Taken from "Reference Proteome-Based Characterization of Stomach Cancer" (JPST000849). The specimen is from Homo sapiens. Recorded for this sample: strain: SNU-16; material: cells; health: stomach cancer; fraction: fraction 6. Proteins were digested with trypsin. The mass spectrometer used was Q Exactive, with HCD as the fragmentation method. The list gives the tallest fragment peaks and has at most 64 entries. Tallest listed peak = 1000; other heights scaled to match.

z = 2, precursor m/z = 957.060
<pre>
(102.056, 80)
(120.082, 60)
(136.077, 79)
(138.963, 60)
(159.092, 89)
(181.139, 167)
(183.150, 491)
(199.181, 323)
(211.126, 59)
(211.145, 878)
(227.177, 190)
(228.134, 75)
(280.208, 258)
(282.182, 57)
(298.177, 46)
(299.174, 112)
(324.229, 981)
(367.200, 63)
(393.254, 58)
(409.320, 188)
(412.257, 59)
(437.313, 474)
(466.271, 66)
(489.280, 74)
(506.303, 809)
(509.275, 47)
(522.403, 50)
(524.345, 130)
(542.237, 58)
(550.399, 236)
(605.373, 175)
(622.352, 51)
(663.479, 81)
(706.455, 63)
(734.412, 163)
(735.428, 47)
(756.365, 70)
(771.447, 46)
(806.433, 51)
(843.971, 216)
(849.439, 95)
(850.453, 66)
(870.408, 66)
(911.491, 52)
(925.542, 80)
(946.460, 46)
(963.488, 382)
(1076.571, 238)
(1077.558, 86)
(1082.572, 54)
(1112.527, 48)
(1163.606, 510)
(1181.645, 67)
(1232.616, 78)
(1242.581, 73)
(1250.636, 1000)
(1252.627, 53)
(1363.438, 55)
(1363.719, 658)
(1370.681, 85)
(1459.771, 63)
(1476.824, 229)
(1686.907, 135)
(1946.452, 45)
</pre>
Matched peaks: 181.14 y1 | 280.21 y2 | 506.30 y4 | 605.37 y5 | 734.41 y6 | 849.44 y7 | 963.49 y8 | 1076.57 y9 | 1163.61 y10 | 1250.64 y11 | 1363.72 y12 | 843.97 y15^2 | 227.18 b2 | 324.23 b3 | 437.31 b4 | 550.40 b5 | 663.48 b6 | 489.28 y4-NH3 | 946.46 y8-NH3 | 1232.62 y11-H2O | 1459.77 y13-NH3 | 199.18 a2 | 409.32 a4 | 522.40 a5 | 183.15 int(IP-CO) | 211.15 int(IP) | 228.13 int(LN) | 524.35 int(PLLLS) | 102.06 immonium E
Putative IDs:
* LIPLLLSSLNDEVPEVR(+6): confident
Mods: a heavy SILAC label on R17 | Formula: C80[13C]6H147N21O27 | Calculated monoisotopic mass: 1912.0977 Da | Explained intensity: 79% | Cleavages seen: 14 of 16 | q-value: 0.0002 | From protein: Dynein axonemal assembly factor 5 (DNAAF5, Q86Y56) | Protein's organism: Homo sapiens